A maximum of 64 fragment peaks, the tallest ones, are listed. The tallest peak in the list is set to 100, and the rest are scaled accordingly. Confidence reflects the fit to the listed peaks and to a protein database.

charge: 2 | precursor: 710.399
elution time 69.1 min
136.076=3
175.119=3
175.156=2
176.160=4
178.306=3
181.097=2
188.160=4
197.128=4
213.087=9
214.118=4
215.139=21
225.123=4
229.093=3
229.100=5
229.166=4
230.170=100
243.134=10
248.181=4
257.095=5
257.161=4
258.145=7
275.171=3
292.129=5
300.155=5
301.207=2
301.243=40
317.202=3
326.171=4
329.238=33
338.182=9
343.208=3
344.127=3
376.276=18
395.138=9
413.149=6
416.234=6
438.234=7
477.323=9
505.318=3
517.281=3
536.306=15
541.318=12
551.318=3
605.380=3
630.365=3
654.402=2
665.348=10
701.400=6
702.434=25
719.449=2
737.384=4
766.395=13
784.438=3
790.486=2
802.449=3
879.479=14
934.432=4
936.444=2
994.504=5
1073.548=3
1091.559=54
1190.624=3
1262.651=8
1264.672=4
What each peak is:
376.276  y1
536.306  y2
665.348  y3
766.395  y4
879.479  y5
994.504  y6
1091.559  y7
329.238  b1
541.318  b3
654.402  b4
1073.548  y7-H2O
301.243  a1
701.400  prec-H2O(2+)
326.171  internal-PDI
230.170  tag ion
Proposed sequence: (+229.16)-VPDITEC(+57.02)K(+229.16)
P(correct): 0.99
Next best: none
Mods: a TMT 6/10/11-plex tag on the N-terminus, carbamidomethylation on C7 and a TMT 6/10/11-plex tag on K8
Explained intensity: 57%
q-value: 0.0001
Protein: NADH dehydrogenase [ubiquinone] 1 beta subcomplex subunit 10 (Ndufb10, Q9DCS9)
Residues: 71-78

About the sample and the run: The sample originates from Mus musculus. Sample conditions: material: jejunal tissue. Peptides were generated by digestion with trypsin. The instrument was Orbitrap Fusion Lumos, and the fragmentation method was HCD.